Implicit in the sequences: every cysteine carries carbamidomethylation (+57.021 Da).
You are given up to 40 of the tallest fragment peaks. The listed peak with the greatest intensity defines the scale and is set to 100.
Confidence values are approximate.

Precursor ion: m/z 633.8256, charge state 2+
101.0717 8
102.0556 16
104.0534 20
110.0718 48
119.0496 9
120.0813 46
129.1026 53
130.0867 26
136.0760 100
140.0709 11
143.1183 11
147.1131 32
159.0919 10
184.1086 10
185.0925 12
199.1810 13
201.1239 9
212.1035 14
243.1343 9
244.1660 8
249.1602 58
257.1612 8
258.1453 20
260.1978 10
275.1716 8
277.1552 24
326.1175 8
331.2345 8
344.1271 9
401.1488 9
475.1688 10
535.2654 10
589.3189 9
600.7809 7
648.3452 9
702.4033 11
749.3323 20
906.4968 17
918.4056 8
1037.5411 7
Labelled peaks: a1 101.07, imm(E) 102.06, imm(M) 104.05, imm(F) 120.08, y1-18 129.10, y1-17 130.09, y1 147.11, b2-18 212.10, y2 260.20, y3 331.23, b3-17 344.13, b4-17 401.15, y5 589.32, y6 702.40, y8 906.50, b8-18 918.41, y9 1037.54
ID: QTMGFLEEALK (prob. 0.99)
Calculated mass: 1265.6326 Da | Bond coverage: 7 of 10 | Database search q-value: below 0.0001 | Order not shown by the fragments: Q1-T2, G4-F5

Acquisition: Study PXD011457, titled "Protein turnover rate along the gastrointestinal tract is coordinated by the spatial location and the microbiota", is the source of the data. Taxon: Mus musculus. Sample conditions: fraction: SAX fraction pH 3. The sample was digested using trypsin. Frag. method: HCD.